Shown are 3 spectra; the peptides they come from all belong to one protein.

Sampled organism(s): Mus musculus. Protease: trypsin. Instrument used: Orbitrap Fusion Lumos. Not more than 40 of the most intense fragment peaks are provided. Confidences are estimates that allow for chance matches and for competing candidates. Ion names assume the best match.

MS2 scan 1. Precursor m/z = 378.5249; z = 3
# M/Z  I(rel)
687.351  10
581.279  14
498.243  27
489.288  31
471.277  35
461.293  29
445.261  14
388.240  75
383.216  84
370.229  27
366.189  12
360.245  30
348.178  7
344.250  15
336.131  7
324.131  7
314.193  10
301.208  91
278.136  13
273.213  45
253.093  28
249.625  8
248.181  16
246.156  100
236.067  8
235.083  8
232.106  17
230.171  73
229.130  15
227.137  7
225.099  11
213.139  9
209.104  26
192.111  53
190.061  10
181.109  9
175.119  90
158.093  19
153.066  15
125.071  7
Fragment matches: y1 at 175.119, y2 at 246.156, y3 at 383.216, y3²⁺ at 192.111, y4 at 498.243, y4²⁺ at 249.625, b1 at 301.208, b2 at 388.240, b3 at 489.288, y1-NH3 at 158.093, y2-NH3 at 229.130, y3-NH3 at 366.189, y5-CH4SO at 581.279, b2-H2O at 370.229, b3-H2O at 471.277, b5-CH4SO at 687.351, a1 at 273.213, a2 at 360.245, a3 at 461.293, internal HA-CO at 181.109, internal HA at 209.104, internal DH-CO at 225.099, internal DH at 253.093, internal DHA at 324.131, intact tag at 230.171
Best match: (+229.16)-ASTM(+15.99)DHAR
Chance of being right: 99%
Alternative assignments: -

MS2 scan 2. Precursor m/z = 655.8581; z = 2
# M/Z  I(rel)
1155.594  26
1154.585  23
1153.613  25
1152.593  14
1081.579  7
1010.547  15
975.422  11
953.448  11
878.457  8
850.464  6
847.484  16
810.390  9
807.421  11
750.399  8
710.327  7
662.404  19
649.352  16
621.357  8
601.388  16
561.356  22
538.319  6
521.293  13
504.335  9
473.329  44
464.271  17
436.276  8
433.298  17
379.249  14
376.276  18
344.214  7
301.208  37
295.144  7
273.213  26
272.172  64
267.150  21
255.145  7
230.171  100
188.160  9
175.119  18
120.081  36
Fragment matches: y1 at 376.276, y2 at 473.329, y4 at 601.388, y5²⁺ at 379.249, b2 at 295.144, b6 at 710.327, a2 at 267.150, imm(F) at 120.081, intact tag at 230.171
Best match: FFSGDRGAPK(+229.16)
Chance of being right: 99%
Alternative assignments: -

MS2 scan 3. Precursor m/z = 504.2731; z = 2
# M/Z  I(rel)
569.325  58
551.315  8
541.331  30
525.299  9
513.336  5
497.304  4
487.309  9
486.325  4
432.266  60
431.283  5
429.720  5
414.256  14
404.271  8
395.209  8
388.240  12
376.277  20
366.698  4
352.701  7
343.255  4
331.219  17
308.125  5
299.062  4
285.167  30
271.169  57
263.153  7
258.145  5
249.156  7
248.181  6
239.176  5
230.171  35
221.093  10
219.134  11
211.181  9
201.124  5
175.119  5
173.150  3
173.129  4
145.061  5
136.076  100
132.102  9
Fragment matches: y1 at 132.102, y2 at 219.134, b1 at 331.219, b2 at 432.266, b3 at 569.325, b4²⁺ at 366.698, b5²⁺ at 395.209, y2-H2O at 201.124, y3-H2O at 258.145, b2-H2O at 414.256, b3-H2O at 551.315, b6-H2O²⁺ at 429.720, a2 at 404.271, a3 at 541.331, internal GS at 145.061, internal YG at 221.093, internal YGS at 308.125, imm(Y) at 136.076, intact tag at 230.171
Best match: (+229.16)-TTHYGSL
Chance of being right: 99%
Alternative assignments: -

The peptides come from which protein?
Myelin basic protein (Mbp, P04370).

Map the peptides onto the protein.
ASTMDHAR (150-157), FFSGDRGAPK (176-185), TTHYGSL (196-202).

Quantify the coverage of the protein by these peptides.
Covered: 25 of 250 residues = 10%.